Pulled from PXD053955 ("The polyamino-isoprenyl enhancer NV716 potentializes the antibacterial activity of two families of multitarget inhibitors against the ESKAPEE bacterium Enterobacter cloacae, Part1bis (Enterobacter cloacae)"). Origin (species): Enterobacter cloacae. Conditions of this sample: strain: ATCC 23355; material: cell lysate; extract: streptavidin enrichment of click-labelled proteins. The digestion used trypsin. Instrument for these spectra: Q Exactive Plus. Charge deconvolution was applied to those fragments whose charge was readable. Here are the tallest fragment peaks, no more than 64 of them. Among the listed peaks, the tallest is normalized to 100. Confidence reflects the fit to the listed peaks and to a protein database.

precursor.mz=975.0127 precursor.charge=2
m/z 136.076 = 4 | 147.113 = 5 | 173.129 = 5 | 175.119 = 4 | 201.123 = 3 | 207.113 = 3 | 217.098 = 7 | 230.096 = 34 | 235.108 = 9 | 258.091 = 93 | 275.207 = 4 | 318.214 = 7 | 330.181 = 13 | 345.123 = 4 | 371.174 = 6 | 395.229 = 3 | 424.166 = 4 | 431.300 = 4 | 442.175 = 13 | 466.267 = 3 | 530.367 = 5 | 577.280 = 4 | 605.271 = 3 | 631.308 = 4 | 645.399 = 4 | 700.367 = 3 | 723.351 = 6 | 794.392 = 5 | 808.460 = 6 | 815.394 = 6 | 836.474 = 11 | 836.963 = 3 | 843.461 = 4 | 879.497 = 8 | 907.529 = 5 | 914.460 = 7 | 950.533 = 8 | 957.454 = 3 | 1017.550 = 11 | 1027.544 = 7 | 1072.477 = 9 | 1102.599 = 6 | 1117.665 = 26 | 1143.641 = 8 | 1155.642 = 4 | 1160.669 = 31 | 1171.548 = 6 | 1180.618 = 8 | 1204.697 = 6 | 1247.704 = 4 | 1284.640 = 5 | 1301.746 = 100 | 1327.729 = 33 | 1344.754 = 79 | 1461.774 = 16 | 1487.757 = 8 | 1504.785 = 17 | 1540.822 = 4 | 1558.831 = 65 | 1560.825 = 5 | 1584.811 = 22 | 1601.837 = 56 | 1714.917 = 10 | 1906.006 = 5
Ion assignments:
147.113 → y1
318.214 → y2
431.300 → y3
530.367 → y4
645.399 → y5
808.460 → y6
879.497 → y7
950.533 → y8
1160.669 → y10
1247.704 → y11
1344.754 → y12
1504.785 → y13
1601.837 → y14
1714.917 → y15
235.108 → b2
605.271 → b5
1143.641 → y10-NH3
1327.729 → y12-NH3
1487.757 → y13-NH3
1584.811 → y14-NH3
217.098 → b2-H2O
330.181 → b3-H2O
207.113 → a2
577.280 → a5
173.129 → int. SL-CO
201.123 → int. SL
230.096 → int. PC(+57.02)-CO
258.091 → int. PC(+57.02)
345.123 → int. C(+57.02)PS
371.174 → int. LPC(+57.02)
395.229 → int. PSPL
442.175 → int. PC(+57.02)PS
466.267 → int. PSPLA
631.308 → int. PLAAYD
136.076 → immonium Y
Best candidate: FSLPC(+57.02)PSPLAAYDVLK(+43.01)K [0.90]
PTMs: carbamidomethylation on C5 and carbamylation on K16 | Error: -1.0 ppm | Backbone bonds with an ion: 14 of 16 | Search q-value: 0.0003 | Observed mass: 1948.011 Da | Residues whose order the peaks leave open: F1-S2, P8-L9